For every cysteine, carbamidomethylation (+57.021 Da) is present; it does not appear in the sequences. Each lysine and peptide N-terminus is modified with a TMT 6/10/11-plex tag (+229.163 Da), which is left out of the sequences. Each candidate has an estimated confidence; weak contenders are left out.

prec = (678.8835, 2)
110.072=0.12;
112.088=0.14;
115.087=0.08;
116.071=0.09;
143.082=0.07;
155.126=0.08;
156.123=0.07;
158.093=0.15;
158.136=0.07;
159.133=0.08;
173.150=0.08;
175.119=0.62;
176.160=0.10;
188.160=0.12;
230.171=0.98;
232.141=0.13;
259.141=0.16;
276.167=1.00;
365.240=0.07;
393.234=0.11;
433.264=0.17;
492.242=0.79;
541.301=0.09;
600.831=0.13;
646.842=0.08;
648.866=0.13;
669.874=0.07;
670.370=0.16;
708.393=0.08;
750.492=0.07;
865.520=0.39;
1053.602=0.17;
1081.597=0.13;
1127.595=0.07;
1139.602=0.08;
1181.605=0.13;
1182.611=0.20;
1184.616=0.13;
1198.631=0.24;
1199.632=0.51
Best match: YKDSETR
Confidence: 99%
Other contenders: none
Chemical formula: C53[13C]8H99N13[15N]2O19
Calculated monoisotopic mass: 1355.7451 Da
Mass error: +5.4 ppm
From protein: Protein disulfide isomerase Creld1 (Creld1, Q91XD7)
Position in protein: 83-89
Organism: Mus musculus
Measured neutral mass: 1355.752 Da
Explained peaks: 175.12 [y1]; 276.17 [y2]; 492.24 [y4]; 393.23 [b1]; 750.49 [b2]; 865.52 [b3]; 1081.60 [b5]; 541.30 [b5^2]; 158.09 [y1-NH3]; 259.14 [y2-NH3]; 365.24 [a1]; 1053.60 [a5]; 669.87 [prec-H2O^2]; 670.37 [prec-NH3^2]; 112.09 [imm R-NH3]; 230.17 [whole tag]

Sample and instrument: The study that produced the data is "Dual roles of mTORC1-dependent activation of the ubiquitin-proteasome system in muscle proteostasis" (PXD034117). Sample species: Mus musculus. Experimental condition: material: skeletal muscle. Protease for the digest: trypsin. MS used: Q Exactive HF.